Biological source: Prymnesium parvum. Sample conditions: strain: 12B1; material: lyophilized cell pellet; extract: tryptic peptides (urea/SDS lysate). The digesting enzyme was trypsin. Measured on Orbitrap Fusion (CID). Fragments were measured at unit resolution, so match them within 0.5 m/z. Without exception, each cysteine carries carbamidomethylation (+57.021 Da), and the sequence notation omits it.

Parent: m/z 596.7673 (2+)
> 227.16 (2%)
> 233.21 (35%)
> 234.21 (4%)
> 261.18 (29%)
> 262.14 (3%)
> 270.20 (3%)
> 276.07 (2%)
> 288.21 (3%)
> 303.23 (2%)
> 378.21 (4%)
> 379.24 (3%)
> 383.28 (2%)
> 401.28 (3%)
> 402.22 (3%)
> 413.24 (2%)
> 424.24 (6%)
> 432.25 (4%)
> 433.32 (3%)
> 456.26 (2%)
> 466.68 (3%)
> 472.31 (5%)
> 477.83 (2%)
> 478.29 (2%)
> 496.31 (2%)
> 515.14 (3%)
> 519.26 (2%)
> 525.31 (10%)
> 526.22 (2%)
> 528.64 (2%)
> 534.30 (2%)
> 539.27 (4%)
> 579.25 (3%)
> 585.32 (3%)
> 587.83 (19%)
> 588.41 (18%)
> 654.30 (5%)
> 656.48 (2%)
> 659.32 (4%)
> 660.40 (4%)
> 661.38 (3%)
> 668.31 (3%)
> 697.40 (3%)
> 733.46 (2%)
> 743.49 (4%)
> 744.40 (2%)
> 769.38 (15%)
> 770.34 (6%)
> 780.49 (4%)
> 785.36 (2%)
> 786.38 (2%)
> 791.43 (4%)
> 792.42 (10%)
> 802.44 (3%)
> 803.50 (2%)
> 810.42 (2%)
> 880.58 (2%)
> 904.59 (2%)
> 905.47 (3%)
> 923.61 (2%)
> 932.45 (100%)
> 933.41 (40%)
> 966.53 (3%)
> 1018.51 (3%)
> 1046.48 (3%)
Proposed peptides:
- FIYDEFCAK (0.99)
Molecular formula: C56H77N11O16S
Calculated mass: 1191.5270 Da
Explained intensity: 66%
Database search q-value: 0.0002
Protein match: Uncharacterized protein (AB1Y20_022302, A0AB34JJ75)
Location: 94-102
Organism: Prymnesium parvum
Observed mass: 1191.520 Da
Annotated peaks: 233.21 (a2) | 261.18 (b2) | 378.21 (y3) | 424.24 (b3) | 466.68 (y7++) | 525.31 (y4) | 526.22 (y4 13C) | 539.27 (b4) | 587.83 (parent-H2O++) | 654.30 (y5) | 668.31 (b5) | 769.38 (y6) | 770.34 (y6 13C) | 932.45 (y7) | 933.41 (y7 13C) | 1046.48 (b8)